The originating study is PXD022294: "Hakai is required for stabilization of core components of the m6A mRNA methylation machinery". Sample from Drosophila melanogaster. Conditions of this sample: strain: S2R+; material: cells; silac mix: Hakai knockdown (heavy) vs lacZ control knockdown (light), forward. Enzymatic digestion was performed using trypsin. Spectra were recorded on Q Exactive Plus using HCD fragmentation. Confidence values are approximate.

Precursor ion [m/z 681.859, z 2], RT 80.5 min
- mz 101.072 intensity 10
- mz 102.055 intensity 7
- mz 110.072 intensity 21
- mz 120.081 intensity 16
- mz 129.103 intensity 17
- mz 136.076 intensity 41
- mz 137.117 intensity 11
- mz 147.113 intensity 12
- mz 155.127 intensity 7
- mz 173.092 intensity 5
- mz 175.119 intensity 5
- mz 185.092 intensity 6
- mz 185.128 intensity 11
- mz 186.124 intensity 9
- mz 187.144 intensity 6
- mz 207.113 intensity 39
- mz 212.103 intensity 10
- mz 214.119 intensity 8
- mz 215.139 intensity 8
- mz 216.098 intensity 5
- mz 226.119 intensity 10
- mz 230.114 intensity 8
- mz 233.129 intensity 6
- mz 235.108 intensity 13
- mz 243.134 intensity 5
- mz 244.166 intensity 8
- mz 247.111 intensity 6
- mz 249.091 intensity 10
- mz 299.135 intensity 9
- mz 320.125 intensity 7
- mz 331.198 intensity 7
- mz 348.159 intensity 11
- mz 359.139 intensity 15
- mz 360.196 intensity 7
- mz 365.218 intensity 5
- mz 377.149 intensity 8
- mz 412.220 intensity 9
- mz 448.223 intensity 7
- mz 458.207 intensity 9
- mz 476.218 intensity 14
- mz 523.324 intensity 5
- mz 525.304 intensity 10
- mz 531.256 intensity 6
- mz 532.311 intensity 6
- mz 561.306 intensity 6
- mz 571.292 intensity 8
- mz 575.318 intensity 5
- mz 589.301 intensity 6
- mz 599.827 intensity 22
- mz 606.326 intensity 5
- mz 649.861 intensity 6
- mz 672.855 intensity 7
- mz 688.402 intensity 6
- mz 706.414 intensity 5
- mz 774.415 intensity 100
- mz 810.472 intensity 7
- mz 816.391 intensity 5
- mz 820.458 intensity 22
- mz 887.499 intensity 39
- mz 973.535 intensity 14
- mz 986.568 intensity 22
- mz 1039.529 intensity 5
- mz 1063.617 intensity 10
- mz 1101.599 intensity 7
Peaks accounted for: {"a2+": 101.072, "immonium F": 120.081, "y1-H2O+": 129.103, "y1+": 147.113, "b3-H2O+": 212.103, "b3+": 230.114, "y2+": 244.166, "y3+": 331.198, "internal TM(ox)V": 348.159, "b4-H2O+": 359.139, "internal M(ox)VL": 360.196, "b4+": 377.149, "b5-CH4SO+": 412.220, "a5+": 448.223, "b5-H2O+": 458.207, "b5+": 476.218, "b6-CH4SO+": 525.304, "internal PAAGFS": 531.256, "a6+": 561.306, "b6-H2O+": 571.292, "b6+": 589.301, "y6+": 606.326, "precursor-CH4SO++": 649.861, "precursor-H2O++": 672.855, "y8+": 774.415, "y9+": 887.499, "y10+": 986.568}
Best match: GATM(ox)VLPAAGFSPK
Probability: 99%
Modifications: oxidation on M4 | Theoretical neutral mass: 1361.7013 Da | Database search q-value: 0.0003 | Protein match: Medium-chain acyl-CoA ligase ACSF2, mitochondrial (Acsf2, Q9VMR6) | Precursor neutral mass: 1361.703 Da